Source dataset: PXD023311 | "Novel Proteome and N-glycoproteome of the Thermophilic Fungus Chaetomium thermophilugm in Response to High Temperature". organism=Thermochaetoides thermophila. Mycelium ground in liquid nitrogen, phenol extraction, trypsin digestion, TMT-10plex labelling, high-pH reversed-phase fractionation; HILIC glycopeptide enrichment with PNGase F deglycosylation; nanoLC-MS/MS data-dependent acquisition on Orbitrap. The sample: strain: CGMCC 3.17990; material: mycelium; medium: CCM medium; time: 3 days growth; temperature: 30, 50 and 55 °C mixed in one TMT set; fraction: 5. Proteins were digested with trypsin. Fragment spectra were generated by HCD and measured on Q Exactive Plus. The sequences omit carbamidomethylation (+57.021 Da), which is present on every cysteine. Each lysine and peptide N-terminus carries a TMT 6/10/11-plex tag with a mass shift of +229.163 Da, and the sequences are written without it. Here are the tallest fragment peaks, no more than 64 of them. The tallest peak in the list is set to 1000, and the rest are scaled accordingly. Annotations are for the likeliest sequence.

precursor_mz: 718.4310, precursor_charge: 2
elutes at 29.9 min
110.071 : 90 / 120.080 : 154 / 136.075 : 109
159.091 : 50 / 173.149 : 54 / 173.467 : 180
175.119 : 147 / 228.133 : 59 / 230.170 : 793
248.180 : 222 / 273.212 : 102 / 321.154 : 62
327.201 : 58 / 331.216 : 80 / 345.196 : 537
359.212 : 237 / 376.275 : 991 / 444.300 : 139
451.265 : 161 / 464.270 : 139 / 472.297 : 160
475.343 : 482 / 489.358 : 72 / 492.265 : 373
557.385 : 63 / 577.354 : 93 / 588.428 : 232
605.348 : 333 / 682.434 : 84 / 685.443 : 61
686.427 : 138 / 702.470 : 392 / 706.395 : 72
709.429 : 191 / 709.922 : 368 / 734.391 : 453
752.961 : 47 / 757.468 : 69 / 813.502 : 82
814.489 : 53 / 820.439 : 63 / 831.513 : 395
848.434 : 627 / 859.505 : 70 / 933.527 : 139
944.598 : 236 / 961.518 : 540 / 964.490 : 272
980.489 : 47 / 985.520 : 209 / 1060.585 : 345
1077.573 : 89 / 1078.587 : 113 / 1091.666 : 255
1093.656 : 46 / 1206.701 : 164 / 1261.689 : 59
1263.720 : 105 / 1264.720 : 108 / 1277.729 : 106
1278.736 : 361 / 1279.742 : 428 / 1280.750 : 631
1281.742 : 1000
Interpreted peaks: 376.275 [y1], 475.343 [y2], 588.428 [y3], 702.470 [y4], 831.513 [y5], 944.598 [y6], 1091.666 [y7], 345.196 [b1], 492.265 [b2], 605.348 [b3], 734.391 [b4], 848.434 [b5], 961.518 [b6], 1060.585 [b7], 685.443 [y4-NH3], 813.502 [y5-H2O], 814.489 [y5-NH3], 464.270 [a2], 577.354 [a3], 706.395 [a4], 820.439 [a5], 933.527 [a6], 709.429 [prec-H2O²⁺], 709.922 [prec-NH3²⁺], 228.133 [internal NI], 327.201 [internal NIV], 120.080 [Imm-F], 230.170 [cleaved tag]
Likeliest peptide: DFLENIVK, near certain, 99%
Molecular formula: C61[13C]8H112N12[15N]2O18 | Calculated mass: 1434.8488 Da | Share of listed intensity explained: 58% | Backbone bonds with an ion: 7 of 7 | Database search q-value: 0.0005 | Source protein: Band 7 domain-containing protein (CTHT_0019930, G0S372) | Position in protein: 135-142 | Organism: Chaetomium thermophilum | Measured neutral mass: 1434.847 Da